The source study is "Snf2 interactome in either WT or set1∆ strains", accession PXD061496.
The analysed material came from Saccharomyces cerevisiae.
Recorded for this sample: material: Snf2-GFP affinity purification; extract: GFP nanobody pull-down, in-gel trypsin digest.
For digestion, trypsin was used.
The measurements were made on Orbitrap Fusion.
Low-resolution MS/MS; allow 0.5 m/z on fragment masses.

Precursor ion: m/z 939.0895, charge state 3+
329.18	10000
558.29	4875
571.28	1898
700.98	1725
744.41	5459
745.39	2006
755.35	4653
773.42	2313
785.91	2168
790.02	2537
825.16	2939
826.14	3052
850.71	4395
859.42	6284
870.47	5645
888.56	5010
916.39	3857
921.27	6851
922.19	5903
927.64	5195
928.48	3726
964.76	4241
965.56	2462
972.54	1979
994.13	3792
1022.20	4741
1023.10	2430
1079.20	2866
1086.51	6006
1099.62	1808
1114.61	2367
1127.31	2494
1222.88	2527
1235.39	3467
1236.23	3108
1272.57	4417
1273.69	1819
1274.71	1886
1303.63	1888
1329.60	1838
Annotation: 329.18 is y3, 558.29 is y5, 744.41 is y7, 859.42 is y8, 972.54 is y9, 1086.51 is y10, 1272.57 is y11, 1329.60 is y12, 785.91 is y14^2, 850.71 is y15^2, 964.76 is y18^2, 1022.20 is y19^2, 773.42 is b7, 888.56 is b8, 571.28 is b5-18, 755.35 is b7-18, 745.39 is y7 isotope, 1273.69 is y11 isotope
Assignment: EDKSEAIDGNGEIKGE(+57.02)NIDADNDGPR
Est. probability: 0.15
Runners-up: EDKSEAIDGNGE(+57.02)IKGENIDADNDGPR (prob. 0.15); EDKSEAIDGNGEIK(+57.02)GENIDADNDGPR (prob. 0.05)
Localization is not certain.
Measured neutral mass: 2814.247 Da